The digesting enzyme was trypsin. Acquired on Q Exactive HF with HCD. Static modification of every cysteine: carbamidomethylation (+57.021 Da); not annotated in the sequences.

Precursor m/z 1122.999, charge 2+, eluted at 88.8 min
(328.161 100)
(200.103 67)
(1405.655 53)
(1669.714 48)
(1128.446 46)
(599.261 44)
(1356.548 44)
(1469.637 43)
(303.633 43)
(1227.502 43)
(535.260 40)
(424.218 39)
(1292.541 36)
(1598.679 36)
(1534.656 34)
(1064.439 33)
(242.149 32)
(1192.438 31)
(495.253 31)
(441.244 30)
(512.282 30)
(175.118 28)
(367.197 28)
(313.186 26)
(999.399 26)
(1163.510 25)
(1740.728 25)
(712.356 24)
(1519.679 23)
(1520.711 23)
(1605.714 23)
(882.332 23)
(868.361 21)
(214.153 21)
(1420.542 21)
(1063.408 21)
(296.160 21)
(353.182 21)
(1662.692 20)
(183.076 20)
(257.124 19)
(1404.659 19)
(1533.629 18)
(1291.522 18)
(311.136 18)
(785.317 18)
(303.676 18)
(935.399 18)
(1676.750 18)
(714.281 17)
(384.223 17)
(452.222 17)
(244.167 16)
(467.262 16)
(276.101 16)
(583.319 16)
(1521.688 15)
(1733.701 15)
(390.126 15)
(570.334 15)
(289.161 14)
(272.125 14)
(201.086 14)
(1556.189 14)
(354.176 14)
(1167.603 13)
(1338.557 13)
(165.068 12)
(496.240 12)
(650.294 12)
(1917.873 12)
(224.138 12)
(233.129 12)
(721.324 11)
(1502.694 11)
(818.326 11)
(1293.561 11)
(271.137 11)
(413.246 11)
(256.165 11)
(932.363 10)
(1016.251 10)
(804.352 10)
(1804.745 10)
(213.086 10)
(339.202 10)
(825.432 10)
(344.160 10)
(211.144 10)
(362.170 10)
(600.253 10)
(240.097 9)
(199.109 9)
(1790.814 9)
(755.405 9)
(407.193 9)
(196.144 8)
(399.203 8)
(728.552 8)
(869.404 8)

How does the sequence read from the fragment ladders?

With m/z 1122.999 and charge 2+, the precursor has a neutral mass of 2243.983 Da.

y ladder (C-terminus first), start = water + proton (19.018):
y1 175.118: +156.100 = R
y2 289.161: +114.043 = N
y3 452.222: +163.061 = Y
y4 599.261: +147.039 = M(+15.99)
y5 714.281: +115.020 = D
y6 785.317: +71.036 = A
y7 932.363: +147.046 = M(+15.99)
y8 1063.408: +131.045 = M
y9 1192.438: +129.030 = E
y10 1291.522: +99.084 = V
y12 1533.629: +242.107 = maybe E + L/I, or N + Q; order not shown
y14 1733.701: +200.072 = maybe A + E; order not shown
y15 1804.745: +71.044 = A
MH+ exceeds the last y ion by 440.25, corresponding to residues not identified by this step

b series, reading in from the N-terminus, initial value a proton (1.007):
b2 200.103: +199.096 = maybe A + Q; order not shown
b3 328.161: +128.058 = Q
b4 441.244: +113.083 = L/I
b5 512.282: +71.038 = A
b6 583.319: +71.037 = A
b7 712.356: +129.037 = E
b8 825.432: +113.076 = L/I

Joining the ladders at b 825.432 and y 1291.522: 129.04 = E

From these steps alone: <gap 199.096>QLAAELEVEMM(+15.99)ADM(+15.99)YNR. Mass does not tell L from I, so L stands for either.

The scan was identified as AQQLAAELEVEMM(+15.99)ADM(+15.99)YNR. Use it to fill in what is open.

199.096 = AQ (calculated 199.096)
Peptide mass: 2243.986 Da (calculated).

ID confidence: fairly confident
Also possible: AQQLAAELEVEM(+15.99)MADM(+15.99)YNR - doubtful
Fragment matches (best match): {"328.161": "b3", "200.103": "b2", "1669.714": "y14-CH4SO", "1128.446": "y9-CH4SO", "599.261": "y4", "1356.548": "y11-CH4SO", "1469.637": "y12-CH4SO", "1227.502": "y10-CH4SO", "535.260": "y4-CH4SO", "424.218": "b4-NH3", "1598.679": "y13-CH4SO", "1192.438": "y9", "495.253": "b5-NH3", "441.244": "b4", "512.282": "b5", "175.118": "y1", "313.186": "QLA internal", "999.399": "y8-CH4SO", "712.356": "b7", "868.361": "y7-CH4SO", "1420.542": "y11", "1063.408": "y8", "1662.692": "y13", "183.076": "b2-NH3", "1533.629": "y12", "1291.522": "y10", "311.136": "b3-NH3", "785.317": "y6", "714.281": "y5", "384.223": "QLAA internal", "452.222": "y3", "583.319": "b6", "1733.701": "y14", "289.161": "y2", "272.125": "AAE internal", "1917.873": "y16", "721.324": "y6-CH4SO", "413.246": "a4", "256.165": "LAA internal", "932.363": "y7", "1804.745": "y15", "825.432": "b8"}